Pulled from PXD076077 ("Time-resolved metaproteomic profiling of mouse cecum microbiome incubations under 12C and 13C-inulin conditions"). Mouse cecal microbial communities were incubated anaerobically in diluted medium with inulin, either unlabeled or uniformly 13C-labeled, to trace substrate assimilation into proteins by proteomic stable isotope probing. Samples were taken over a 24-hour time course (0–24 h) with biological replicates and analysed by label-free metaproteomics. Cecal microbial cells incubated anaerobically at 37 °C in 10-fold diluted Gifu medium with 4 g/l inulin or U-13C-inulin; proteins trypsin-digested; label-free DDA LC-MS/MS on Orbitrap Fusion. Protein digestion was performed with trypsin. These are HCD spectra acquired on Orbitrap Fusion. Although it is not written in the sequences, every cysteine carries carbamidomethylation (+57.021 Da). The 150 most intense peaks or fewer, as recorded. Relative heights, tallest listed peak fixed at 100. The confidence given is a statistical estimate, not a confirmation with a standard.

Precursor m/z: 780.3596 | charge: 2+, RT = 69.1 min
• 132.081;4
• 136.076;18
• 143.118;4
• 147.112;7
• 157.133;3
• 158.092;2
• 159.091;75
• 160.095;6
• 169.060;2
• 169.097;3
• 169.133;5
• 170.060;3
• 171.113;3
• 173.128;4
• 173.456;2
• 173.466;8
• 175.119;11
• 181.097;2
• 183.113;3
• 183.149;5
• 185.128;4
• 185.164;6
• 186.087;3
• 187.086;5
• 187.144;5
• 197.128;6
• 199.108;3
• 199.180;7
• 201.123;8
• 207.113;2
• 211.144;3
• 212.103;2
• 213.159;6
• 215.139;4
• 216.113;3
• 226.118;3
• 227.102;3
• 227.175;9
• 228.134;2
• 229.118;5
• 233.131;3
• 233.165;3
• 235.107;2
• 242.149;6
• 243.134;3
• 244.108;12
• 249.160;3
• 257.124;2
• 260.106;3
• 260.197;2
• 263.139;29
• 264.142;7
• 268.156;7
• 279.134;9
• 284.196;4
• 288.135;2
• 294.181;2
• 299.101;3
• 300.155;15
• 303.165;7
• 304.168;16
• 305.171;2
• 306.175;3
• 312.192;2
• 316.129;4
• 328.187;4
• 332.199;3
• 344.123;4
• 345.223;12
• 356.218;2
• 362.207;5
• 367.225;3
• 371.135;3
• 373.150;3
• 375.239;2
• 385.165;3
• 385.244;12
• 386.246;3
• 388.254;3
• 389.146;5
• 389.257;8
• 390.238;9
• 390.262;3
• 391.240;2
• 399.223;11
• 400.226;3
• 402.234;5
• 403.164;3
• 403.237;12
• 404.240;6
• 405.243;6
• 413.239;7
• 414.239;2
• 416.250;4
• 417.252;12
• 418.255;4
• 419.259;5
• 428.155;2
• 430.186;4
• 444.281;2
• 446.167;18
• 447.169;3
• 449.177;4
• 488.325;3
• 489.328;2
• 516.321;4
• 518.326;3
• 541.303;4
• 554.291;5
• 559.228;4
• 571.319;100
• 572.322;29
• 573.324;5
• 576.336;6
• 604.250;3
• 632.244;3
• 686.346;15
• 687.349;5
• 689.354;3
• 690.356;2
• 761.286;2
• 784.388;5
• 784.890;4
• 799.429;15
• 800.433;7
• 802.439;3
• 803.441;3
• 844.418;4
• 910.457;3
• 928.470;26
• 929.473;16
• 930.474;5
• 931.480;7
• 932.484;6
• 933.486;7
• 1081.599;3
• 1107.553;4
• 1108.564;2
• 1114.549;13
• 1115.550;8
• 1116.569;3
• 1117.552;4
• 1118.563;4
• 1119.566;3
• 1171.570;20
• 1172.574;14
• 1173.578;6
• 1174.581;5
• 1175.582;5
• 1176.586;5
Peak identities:
- y1, 175.119
- y3, 345.223
- y5, 571.319
- y6, 686.346
- y7, 799.429
- y8, 928.470
- y9, 1114.549
- y10, 1171.570
- b3, 389.146
- b4, 446.167
- b5, 632.244
- b6, 761.286
- y1-17, 158.092
- y5-17, 554.291
- y8-18, 910.457
- b3-18, 371.135
- b4-18, 428.155
- a5, 604.250
- internal GL-28, 143.118
- internal GL, 171.113
- internal PE-28, 199.108
- internal ID-28, 201.123
- internal EI-28, 215.139
- internal WG-28, 216.113
- internal PE, 227.102
- internal ID, 229.118
- internal EI, 243.134
- internal WG, 244.108
- internal WE-28, 288.135
- internal EGL, 300.155
- internal WE, 316.129
- internal GWE, 373.150
- internal WGW, 430.186
- internal WGWE, 559.228
- immonium W, 159.091
- immonium W M+1, 160.095
- b4 M+1, 447.169
- y5 M+1, 572.322
- y5 M+2, 573.324
- y6 M+1, 687.349
- y7 M+1, 800.433
- y8 M+1, 929.473
- y8 M+2, 930.474
- y9 M+1, 1115.550
- y10 M+1, 1172.574
- y10 M+2, 1173.578
- y10 M+3, 1174.581
Sequence: SDWGWEIDPEGLR - firm
Mods: none
Chemical formula: C70H98N18O23
Theoretical neutral mass: 1558.7052 Da
Bonds covered: 8 of 12